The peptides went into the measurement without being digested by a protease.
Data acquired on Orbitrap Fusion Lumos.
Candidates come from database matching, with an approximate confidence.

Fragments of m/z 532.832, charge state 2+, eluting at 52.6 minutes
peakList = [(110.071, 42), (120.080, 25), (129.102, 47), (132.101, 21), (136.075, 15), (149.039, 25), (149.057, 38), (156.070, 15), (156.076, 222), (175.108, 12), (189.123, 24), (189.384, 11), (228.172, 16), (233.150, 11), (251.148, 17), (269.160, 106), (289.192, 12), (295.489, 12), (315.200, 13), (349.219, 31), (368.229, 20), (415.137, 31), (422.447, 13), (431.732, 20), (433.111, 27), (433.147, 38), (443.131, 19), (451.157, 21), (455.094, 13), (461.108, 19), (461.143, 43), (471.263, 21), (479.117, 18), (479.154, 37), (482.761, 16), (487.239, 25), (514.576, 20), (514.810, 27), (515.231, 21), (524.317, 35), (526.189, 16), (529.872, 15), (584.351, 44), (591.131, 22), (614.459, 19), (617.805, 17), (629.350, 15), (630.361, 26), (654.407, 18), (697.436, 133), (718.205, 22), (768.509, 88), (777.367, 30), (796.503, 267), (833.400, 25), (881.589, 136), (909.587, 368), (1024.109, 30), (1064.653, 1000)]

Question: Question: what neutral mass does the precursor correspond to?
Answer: (m/z − 1.00728) × 2 = 1063.649 Da.

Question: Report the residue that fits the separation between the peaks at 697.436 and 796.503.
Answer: Gap: 99.067 | Match: valine (V) | Residue mass: 99.068

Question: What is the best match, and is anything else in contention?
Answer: RISNLIVLH
Confidence: high
Other possibilities: nothing close

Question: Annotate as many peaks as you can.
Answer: [(110.071, "imm H"), (156.076, "y1"), (251.148, "y2-H2O"), (269.160, "y2"), (349.219, "b6(2+)"), (368.229, "y3"), (471.263, "b4"), (524.317, "p-NH3(2+)"), (584.351, "b5"), (697.436, "b6"), (768.509, "a7"), (796.503, "b7"), (881.589, "a8"), (909.587, "b8"), (1064.653, "p")]

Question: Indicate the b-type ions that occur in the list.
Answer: b4, b5, b6, b7 and b8.